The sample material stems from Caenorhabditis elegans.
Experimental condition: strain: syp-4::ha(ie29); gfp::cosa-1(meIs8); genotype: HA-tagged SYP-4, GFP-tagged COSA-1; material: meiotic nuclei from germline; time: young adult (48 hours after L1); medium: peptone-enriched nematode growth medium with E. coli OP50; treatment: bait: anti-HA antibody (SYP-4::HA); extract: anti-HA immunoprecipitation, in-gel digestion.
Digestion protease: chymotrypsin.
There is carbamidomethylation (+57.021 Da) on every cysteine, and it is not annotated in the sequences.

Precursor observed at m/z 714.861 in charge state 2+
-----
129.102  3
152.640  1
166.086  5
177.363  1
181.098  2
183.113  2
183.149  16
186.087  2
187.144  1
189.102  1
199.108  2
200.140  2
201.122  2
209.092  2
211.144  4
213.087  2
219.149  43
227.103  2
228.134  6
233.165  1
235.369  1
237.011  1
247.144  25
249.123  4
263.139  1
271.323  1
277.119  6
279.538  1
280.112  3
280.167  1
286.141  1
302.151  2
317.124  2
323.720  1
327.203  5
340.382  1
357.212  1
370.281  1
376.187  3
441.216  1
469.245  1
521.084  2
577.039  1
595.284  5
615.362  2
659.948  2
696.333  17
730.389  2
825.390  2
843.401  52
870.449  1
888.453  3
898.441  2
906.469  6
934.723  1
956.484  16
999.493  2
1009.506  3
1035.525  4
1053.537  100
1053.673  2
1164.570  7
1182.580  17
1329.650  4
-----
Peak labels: y1 = 166.086, y5 = 595.284, y6 = 696.333, y7 = 843.401, y8 = 956.484, y9 = 1053.537, y10 = 1182.580, y11 = 1329.650, b2 = 247.144, b3 = 376.187, y2-H2O = 249.123, y7-H2O = 825.390, y9-H2O = 1035.525, y10-H2O = 1164.570, a2 = 219.149, int. PI-CO = 183.149, int. EP-CO = 199.108, int. EP-H2O = 209.092, int. PI = 211.144, int. EP = 227.103, int. FE = 277.119, int. PIFTR = 615.362, int. PIFTRD = 730.389
Assignment: VFEPIFTRDGTF
Probability correct: 99%
Modified residues: none
Explained intensity: 81%
Cleavages seen: 8 of 11
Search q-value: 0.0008
Protein match: WD_REPEATS_REGION domain-containing protein (CELE_F46C5.9, G5EFD7)
Residues: 259-270
Organism: Caenorhabditis elegans